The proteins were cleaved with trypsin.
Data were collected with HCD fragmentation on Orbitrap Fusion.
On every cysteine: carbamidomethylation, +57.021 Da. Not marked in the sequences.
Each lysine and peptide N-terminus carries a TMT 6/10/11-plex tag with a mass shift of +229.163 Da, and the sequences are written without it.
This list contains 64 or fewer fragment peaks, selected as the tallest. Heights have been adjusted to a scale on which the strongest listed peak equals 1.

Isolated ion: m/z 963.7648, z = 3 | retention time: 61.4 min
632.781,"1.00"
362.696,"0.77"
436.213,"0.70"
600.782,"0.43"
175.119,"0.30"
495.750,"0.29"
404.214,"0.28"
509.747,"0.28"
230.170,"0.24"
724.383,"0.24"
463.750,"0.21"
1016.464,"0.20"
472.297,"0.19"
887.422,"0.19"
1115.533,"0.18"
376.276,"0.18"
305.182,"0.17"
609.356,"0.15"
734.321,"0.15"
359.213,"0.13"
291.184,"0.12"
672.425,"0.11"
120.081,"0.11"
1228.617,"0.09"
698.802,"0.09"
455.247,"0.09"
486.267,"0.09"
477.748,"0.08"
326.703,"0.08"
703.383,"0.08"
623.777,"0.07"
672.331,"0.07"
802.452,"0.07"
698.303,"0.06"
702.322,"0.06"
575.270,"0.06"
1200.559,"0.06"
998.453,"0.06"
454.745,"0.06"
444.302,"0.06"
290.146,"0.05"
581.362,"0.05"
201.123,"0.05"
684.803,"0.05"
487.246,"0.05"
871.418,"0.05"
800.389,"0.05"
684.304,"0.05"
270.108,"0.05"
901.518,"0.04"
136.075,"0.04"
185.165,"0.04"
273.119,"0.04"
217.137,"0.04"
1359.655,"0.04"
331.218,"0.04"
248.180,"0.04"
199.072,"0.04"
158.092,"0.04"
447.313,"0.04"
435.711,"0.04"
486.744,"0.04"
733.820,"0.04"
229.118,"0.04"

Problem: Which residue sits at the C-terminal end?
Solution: R (arginine).

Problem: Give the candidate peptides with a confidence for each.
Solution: ELHDM[+15.9949]FMDMAM[+15.9949]LVESQGEMIDR (0.90); else ELHDM[+15.9949]FMDMAMLVESQGEM[+15.9949]IDR (0.10)

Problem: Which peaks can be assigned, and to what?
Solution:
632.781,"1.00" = b8²⁺
362.696,"0.77" = b4²⁺
436.213,"0.70" = b5²⁺
600.782,"0.43" = ?
175.119,"0.30" = y1
495.750,"0.29" = ?
404.214,"0.28" = ?
509.747,"0.28" = b6²⁺
230.170,"0.24" = cleaved tag
724.383,"0.24" = b4
463.750,"0.21" = ?
1016.464,"0.20" = ?
472.297,"0.19" = b2
887.422,"0.19" = ?
1115.533,"0.18" = ?
376.276,"0.18" = ?
305.182,"0.17" = b3²⁺
609.356,"0.15" = b3
734.321,"0.15" = ?
359.213,"0.13" = b1
291.184,"0.12" = ?
672.425,"0.11" = ?
120.081,"0.11" = F immonium
1228.617,"0.09" = ?
698.802,"0.09" = b9²⁺ M+1
455.247,"0.09" = ?
486.267,"0.09" = ?
477.748,"0.08" = ?
326.703,"0.08" = ?
703.383,"0.08" = ?
623.777,"0.07" = b8-H2O²⁺
672.331,"0.07" = ?
802.452,"0.07" = ?
698.303,"0.06" = b9²⁺
702.322,"0.06" = y6-H2O
575.270,"0.06" = b7²⁺
1200.559,"0.06" = b8-CH4SO
998.453,"0.06" = ?
454.745,"0.06" = ?
444.302,"0.06" = a2
290.146,"0.05" = y2
581.362,"0.05" = a3
201.123,"0.05" = int VE-CO
684.803,"0.05" = ?
487.246,"0.05" = ?
871.418,"0.05" = b5
800.389,"0.05" = ?
684.304,"0.05" = ?
270.108,"0.05" = ?
901.518,"0.04" = ?
136.075,"0.04" = ?
185.165,"0.04" = ?
273.119,"0.04" = y2-NH3
217.137,"0.04" = ?
1359.655,"0.04" = y12-CH4SO
331.218,"0.04" = a1
248.180,"0.04" = ?
199.072,"0.04" = ?
158.092,"0.04" = y1-NH3
447.313,"0.04" = ?
435.711,"0.04" = ?
486.744,"0.04" = ?
733.820,"0.04" = b10²⁺
229.118,"0.04" = int VE

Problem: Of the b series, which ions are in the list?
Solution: b1, b2, b3, b4, b5, b6, b7, b8, b9 and b10.